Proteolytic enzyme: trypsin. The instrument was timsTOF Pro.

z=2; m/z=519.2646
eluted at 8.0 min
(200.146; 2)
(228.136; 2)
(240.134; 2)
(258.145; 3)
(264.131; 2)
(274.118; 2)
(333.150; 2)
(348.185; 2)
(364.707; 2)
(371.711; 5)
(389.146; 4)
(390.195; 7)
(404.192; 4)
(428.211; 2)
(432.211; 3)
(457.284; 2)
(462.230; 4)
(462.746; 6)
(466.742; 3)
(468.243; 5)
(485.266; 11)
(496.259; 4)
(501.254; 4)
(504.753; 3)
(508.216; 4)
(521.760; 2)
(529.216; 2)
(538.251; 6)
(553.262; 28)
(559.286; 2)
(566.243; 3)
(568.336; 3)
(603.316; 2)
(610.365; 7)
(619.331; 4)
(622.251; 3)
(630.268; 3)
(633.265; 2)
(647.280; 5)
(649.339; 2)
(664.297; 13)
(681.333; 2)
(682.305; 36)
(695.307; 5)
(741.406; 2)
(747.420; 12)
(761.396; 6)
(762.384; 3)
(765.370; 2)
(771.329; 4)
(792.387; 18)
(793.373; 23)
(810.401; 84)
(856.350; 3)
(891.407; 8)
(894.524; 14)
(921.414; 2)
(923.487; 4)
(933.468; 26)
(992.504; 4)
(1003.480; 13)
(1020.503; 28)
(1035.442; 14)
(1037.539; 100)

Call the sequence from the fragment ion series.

The neutral mass is 1036.515 Da for the 2+ precursor at m/z 519.2646.

y fragments, read from the C-terminus, starting with one water and one proton (19.018):
y(n) 390.195: +371.177 = a gap of unknown composition
y(n) 553.262: +163.067 = Y
y(n) 682.305: +129.043 = E
y(n) 810.401: +128.096 = K
y(n) 923.487: +113.086 = L/I
From the final y ion to the whole peptide (MH+): 114.03 = N

Take a proton (1.007) as the start and read the b series from the N-terminus:
b2 228.136: +227.129 = a mass that would fit A + R, or L/I + N, or Q + V
b4 485.266: +257.130 = a mass that would fit A + W, or E + K, or R + T
b6 762.384: +277.118 = a mass that would fit N + Y
b7 891.407: +129.023 = E
Mass difference, last b ion to MH+ minus H2O: 128.10 = K

The complement of y 390.195 lies 114.05 from b 762.384: N

The matched peptide is NIKEYNEK, calculated mass 1036.519 Da. Caveat: nothing in these steps tells L from I.

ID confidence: 99%
What each peak is:
810.40  y6
682.31  y5
553.26  y4
793.37  y6-NH3
792.39  y6-H2O
664.30  y5-H2O
485.27  b4
891.41  b7
390.20  y3
468.24  b4-NH3
923.49  y7
258.15  y2-H2O
762.38  b6
228.14  b2